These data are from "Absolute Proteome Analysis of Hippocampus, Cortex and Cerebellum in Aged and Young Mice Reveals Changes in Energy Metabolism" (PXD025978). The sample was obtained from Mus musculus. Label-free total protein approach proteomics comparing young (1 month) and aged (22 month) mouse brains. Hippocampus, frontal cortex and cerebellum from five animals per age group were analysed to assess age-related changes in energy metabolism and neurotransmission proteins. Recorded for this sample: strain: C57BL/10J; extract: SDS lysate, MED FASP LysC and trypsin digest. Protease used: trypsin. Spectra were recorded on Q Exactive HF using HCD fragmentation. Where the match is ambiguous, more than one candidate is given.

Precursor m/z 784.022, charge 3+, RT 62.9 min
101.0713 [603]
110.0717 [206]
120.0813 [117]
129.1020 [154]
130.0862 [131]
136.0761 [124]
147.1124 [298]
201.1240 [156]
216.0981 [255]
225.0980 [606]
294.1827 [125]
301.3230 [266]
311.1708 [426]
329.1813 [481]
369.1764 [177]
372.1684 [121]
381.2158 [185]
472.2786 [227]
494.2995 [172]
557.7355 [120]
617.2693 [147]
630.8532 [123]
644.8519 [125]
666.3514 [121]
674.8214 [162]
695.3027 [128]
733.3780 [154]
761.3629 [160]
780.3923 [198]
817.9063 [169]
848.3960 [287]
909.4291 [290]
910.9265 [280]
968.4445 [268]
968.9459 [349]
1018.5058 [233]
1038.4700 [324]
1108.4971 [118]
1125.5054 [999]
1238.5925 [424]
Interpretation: SHFAMMHGGTGFAGIDSSSPEVK (prob. 0.90)
Elemental formula: C101H152N28O33S2; Matched intensity: 30%; Species: Mus musculus; Precursor neutral mass: 2349.044 Da; Order not shown by the fragments: S1-H2, A4-G11, F12-A13, P20-V22
Matched peaks: {"imm(H)": 110.0717, "imm(F)": 120.0813, "y1-18": 129.1020, "y1-17": 130.0862, "y1": 147.1124, "int GGT": 216.0981, "b2": 225.0980, "b3": 372.1684, "y4": 472.2786, "b11^2": 557.7355, "b14^2": 695.3027, "y7": 733.3780, "y8": 848.3960, "y10": 1018.5058}